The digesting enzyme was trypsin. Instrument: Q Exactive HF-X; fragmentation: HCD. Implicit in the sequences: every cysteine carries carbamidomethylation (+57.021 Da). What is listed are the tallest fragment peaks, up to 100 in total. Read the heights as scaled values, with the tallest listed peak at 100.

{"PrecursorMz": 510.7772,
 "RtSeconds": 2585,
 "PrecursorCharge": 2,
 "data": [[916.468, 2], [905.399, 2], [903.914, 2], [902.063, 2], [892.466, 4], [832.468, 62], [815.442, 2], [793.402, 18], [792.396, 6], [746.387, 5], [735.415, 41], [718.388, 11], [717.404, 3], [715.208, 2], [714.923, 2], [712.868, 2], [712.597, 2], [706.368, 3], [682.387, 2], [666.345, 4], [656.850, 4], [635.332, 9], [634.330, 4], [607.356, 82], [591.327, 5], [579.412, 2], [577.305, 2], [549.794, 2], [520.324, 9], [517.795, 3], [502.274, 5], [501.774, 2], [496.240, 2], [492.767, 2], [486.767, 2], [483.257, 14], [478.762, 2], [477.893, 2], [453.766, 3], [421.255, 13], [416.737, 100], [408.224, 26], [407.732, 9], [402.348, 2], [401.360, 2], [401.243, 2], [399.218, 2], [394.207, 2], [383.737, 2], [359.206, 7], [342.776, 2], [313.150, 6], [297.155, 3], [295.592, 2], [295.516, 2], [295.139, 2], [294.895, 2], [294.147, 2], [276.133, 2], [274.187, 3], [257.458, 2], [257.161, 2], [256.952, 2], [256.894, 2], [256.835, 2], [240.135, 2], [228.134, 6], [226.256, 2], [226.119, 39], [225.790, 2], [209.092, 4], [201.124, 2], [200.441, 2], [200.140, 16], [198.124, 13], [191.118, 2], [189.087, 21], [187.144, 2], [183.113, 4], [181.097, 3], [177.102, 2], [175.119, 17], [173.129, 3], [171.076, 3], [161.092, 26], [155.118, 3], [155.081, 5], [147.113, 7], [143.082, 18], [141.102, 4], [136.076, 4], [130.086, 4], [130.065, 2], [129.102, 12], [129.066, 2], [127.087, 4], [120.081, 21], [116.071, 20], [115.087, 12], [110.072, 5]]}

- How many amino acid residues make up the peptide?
  The peptide is 9 residues long.

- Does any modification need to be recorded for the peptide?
  Negative.

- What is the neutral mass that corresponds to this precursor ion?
  Neutral mass = 2 × (m/z − 1.00728) = 1019.540 Da.

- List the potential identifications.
  STPQSVFVR, 99%

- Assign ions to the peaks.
  416.737 (y7^2), 607.356 (y5), 832.468 (y7), 735.415 (y6), 226.119 (PQ internal), 408.224 (y7-NH3^2), 161.092 (a2), 120.081 (Imm-F), 189.087 (b2), 175.119 (y1), 421.255 (y3), 198.124 (PQ-CO internal), 718.388 (y6-NH3), 407.732 (y7-H2O^2), 520.324 (y4), 359.206 (y6-H2O^2), 313.150 (PQS internal), 171.076 (b2-H2O), 274.187 (y2), 717.404 (y6-H2O), 815.442 (y7-NH3), 257.161 (y2-NH3), 295.139 (PQS-H2O internal), 501.774 (prec-H2O^2)

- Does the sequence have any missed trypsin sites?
  Missed sites: 0.

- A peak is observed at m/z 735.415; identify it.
  m/z 735.415 = y6; the last 6 residues (QSVFVR), charge 1+.